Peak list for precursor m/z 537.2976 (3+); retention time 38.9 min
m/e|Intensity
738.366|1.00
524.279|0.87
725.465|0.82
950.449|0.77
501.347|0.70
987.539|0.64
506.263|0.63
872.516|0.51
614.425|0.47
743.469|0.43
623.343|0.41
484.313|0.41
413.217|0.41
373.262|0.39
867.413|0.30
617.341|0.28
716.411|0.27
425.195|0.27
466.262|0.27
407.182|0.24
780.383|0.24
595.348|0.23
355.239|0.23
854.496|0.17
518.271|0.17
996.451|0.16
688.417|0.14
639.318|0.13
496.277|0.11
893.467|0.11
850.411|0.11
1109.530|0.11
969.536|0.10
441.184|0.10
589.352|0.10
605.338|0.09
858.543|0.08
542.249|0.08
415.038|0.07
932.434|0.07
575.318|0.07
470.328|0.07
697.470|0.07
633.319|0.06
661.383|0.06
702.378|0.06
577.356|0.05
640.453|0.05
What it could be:
- VPEPTVDET[+27.9949]IQILK, 40%
Annotated peaks: y4-NH3 (484.313) | a5 (496.277) | y4 (501.347) | b5-H2O (506.263) | b5 (524.279) | internal PTVDE (542.249) | a6 (595.348) | b6-H2O (605.338) | y5 (614.425) | b6 (623.343) | y6-H2O (725.465) | b7 (738.366) | y6 (743.469) | y7-H2O (854.496) | b8 (867.413) | y7 (872.516) | y8-H2O (969.536) | y8 (987.539) | b9 (996.451) | b10 (1109.530)

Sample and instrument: Species: Arabidopsis thaliana. Sample details: material: rosette leaf, StrepTactin affinity eluate. Proteins were proteolysed with trypsin. Tandem mass spectra were obtained on Q Exactive.